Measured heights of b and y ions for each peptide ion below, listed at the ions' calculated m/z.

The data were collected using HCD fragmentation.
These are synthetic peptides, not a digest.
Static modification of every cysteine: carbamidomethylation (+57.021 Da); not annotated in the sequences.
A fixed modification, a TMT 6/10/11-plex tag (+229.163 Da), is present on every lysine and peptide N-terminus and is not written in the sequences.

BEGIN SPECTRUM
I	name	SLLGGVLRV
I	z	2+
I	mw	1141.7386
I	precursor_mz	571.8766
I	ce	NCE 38
MZ,INTENSITY,annotation
118.086,4.0,y1
274.187,7.0,y2
317.202,42.0,b1
387.271,5.0,y3
430.286,38.0,b2
486.340,2.0,y4
513.337,65.0,b8^2
543.361,37.0,y5
600.392,48.0,b4
657.413,86.0,b5
713.467,26.0,y7
756.482,100.0,b6
826.551,25.0,y8
869.566,32.0,b7
END SPECTRUM

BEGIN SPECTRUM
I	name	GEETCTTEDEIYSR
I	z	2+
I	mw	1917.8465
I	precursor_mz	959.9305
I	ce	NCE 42
MZ,INTENSITY,annotation
175.119,86.0,y1
262.151,26.0,y2
287.192,34.0,b1
416.234,63.0,b2
425.214,25.0,y3
538.298,55.0,y4
545.277,63.0,b3
646.325,43.0,b4
667.341,100.0,y5
782.368,21.0,y6
806.355,30.0,b5
907.403,18.0,b6
911.411,5.0,y7
1008.451,6.0,b7
1012.458,7.0,y8
1113.506,5.0,y9
1137.493,7.0,b8
1252.520,27.0,b9
1273.536,4.0,y10
1374.584,5.0,y11
1381.563,9.0,b10
1503.627,2.0,y12
END SPECTRUM

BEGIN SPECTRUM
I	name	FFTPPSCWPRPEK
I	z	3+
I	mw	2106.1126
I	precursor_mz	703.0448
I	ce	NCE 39
MZ,INTENSITY,annotation
301.689,2.0,y3^2
376.276,59.0,y1
377.239,54.0,b1
428.266,9.0,y5^2
505.318,9.0,y2
521.306,5.0,y6^2
524.307,46.0,b2
602.371,52.0,y3
625.355,65.0,b3
693.364,18.0,y9^2
741.890,100.0,y10^2
753.382,5.0,b10^2
792.414,23.0,y11^2
855.525,6.0,y5
865.948,13.0,y12^2
906.492,6.0,b6
1066.523,7.0,b7
1385.720,6.0,y9
1482.772,11.0,y10
END SPECTRUM